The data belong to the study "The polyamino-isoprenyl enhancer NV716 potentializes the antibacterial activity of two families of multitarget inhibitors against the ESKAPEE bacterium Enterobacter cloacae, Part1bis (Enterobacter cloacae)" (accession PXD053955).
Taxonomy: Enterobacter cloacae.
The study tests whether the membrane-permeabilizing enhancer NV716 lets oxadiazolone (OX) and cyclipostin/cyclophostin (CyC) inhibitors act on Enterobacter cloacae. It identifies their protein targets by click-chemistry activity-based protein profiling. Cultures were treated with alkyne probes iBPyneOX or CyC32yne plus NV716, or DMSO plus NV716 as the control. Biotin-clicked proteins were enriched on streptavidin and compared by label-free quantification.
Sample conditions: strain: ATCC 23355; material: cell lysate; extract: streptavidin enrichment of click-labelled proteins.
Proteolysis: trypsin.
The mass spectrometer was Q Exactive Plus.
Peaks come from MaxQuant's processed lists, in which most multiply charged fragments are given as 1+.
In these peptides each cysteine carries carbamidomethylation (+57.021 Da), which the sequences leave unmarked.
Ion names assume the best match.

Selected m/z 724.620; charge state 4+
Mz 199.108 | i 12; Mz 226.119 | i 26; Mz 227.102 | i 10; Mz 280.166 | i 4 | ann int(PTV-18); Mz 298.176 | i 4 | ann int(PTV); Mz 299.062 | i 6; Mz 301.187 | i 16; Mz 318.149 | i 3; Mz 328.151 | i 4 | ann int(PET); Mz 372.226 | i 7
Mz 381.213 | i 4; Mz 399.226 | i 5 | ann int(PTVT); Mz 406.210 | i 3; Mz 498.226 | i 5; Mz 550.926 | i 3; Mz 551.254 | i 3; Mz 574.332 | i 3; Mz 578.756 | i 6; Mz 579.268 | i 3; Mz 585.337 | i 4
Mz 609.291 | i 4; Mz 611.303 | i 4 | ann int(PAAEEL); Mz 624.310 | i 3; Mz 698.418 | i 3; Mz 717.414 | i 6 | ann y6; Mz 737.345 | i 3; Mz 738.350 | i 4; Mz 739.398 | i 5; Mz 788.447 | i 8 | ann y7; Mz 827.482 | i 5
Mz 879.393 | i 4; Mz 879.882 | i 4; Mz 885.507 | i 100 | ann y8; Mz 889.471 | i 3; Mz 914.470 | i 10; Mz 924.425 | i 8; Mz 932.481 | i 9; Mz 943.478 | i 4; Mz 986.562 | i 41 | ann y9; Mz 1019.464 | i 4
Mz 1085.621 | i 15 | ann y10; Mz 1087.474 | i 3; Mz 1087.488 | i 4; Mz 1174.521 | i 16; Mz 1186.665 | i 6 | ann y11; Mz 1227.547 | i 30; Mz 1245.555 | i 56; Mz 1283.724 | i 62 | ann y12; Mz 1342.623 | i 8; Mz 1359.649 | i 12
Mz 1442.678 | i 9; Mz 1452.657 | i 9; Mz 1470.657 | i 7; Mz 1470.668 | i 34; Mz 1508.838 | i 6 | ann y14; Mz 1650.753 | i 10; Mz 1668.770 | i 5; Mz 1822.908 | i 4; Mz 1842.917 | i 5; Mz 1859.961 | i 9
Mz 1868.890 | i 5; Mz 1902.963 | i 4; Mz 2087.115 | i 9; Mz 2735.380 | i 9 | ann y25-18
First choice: AAPETATTHWYSAPQPTVTPAAEELKK
Estimated confidence: 90%
Chemical formula: C130H199N33O42
Calculated mass: 2894.4450 Da
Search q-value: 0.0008